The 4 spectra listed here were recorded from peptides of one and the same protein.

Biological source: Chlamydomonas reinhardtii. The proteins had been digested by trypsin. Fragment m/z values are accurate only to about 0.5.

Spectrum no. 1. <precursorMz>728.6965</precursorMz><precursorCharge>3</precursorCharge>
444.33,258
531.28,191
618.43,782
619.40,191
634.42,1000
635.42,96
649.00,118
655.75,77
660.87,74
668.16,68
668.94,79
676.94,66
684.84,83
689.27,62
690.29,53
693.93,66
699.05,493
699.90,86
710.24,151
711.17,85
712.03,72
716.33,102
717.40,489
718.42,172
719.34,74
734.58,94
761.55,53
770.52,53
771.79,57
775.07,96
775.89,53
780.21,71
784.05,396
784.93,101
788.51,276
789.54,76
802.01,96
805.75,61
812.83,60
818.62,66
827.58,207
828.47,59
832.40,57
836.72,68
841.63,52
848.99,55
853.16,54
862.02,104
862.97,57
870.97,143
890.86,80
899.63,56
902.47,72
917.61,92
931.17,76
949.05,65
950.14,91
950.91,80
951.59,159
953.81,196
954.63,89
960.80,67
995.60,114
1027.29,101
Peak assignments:
444.33: y4
531.28: y5
618.43: y6
619.40: y6 isotope
634.42: b11++
676.94: y13++
699.05: b12++
717.40: y7
718.42: y7 isotope
734.58: b13++
770.52: y8-H2O
775.07: b14-H2O++
784.05: b14++
788.51: y8
789.54: y8 isotope
802.01: y15++
827.58: b15++
832.40: b7
862.02: b16-H2O++
870.97: b16++
917.61: y9
949.05: b18++
953.81: y18++
995.60: b8
1027.29: y19++
Potential peptides: {"MFGFVHLYSGQEAVSSGVIR": 0.99}

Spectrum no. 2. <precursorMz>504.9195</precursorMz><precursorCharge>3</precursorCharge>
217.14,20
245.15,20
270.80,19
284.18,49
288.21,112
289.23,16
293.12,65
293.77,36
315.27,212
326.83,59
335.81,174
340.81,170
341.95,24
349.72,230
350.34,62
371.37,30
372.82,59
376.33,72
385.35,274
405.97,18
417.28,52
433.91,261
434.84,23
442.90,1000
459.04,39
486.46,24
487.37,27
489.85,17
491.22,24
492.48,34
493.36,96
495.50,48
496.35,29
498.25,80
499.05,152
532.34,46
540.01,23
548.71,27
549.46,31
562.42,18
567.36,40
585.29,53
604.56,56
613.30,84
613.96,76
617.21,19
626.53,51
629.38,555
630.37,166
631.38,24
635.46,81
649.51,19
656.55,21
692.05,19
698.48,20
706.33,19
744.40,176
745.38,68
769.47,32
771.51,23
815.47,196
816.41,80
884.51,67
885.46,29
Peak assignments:
288.21: y2
315.27: y5++
340.81: b6-H2O++
349.72: b6++
372.82: y6++
385.35: b7++
417.28: y3
433.91: b8-H2O++
442.90: b8++
498.25: b4
499.05: prec-H2O+++
532.34: y4
567.36: b5-H2O
585.29: b5
613.30: b11++
629.38: y5
630.37: y5 isotope
698.48: b6
744.40: y6
745.38: y6 isotope
769.47: b7
815.47: y7
816.41: y7 isotope
884.51: b8
885.46: b8 isotope
Potential peptides: {"FRGHSLADPDELR": 0.99}

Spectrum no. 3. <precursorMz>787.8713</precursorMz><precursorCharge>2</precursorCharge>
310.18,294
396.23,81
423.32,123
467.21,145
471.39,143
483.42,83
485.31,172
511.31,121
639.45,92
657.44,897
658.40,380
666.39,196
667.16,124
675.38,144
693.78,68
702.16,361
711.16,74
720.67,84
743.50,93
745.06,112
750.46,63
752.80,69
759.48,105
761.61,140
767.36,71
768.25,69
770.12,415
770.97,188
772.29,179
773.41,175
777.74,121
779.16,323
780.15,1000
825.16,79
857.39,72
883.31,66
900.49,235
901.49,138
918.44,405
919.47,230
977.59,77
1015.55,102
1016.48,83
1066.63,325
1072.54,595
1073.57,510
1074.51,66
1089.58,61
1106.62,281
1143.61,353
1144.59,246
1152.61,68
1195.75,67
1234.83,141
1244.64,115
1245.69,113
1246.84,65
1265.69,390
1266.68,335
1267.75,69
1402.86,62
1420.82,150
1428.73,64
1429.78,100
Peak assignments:
310.18: y2
423.32: y3
485.31: b6-H2O
639.45: y5-H2O
657.44: y5
658.40: y5 isotope
666.39: y12++
675.38: b8
702.16: y13++
743.50: y14-H2O++
772.29: y6
779.16: prec-H2O++
900.49: y7
901.49: y7 isotope
918.44: b10
919.47: b10 isotope
1015.55: y8
1016.48: y8 isotope
1072.54: y9
1073.57: y9 isotope
1143.61: y10
1144.59: y10 isotope
1152.61: b12
1244.64: y11
1245.69: y11 isotope
1265.69: b13
1266.68: b13 isotope
1402.86: y13
1428.73: b14
Potential peptides: {"ATASTAGDQDPHIYK": 0.99}

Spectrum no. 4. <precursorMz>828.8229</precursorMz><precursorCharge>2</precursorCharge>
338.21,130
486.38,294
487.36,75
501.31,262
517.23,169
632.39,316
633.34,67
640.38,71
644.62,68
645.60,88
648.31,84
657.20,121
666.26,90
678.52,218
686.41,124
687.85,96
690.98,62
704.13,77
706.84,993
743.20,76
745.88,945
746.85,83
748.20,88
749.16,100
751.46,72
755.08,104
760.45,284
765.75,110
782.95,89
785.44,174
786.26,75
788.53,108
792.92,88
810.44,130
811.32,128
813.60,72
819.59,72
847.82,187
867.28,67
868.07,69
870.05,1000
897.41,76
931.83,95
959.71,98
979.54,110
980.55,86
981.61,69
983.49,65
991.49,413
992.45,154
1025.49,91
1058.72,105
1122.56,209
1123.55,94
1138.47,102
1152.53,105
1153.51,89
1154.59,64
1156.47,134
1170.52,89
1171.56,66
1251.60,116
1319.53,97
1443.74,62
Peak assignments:
338.21: y2
501.31: y3
517.23: b4-H2O
632.39: y4
633.34: y4 isotope
648.31: b5-H2O
666.26: b5
690.98: y10++
760.45: y5
897.41: b7
991.49: y7
992.45: y7 isotope
1025.49: b8
1122.56: y8
1123.55: y8 isotope
1138.47: b9-H2O
1156.47: b9
1251.60: y9
1319.53: b10
Potential peptides: {"EFEEMC[Carbamidomethyl]AQMYYR": 0.99}

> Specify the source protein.
Pyruvate dehydrogenase E1 component subunit alpha (CHLRE_02g099850v5, A0A2K3E272).

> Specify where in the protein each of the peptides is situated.
EFEEMCAQMYYR (126-137), MFGFVHLYSGQEAVSSGVIR (140-159), ATASTAGDQDPHIYK (298-312), FRGHSLADPDELR (359-371).

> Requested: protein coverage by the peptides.
60 of its 466 residues (13%).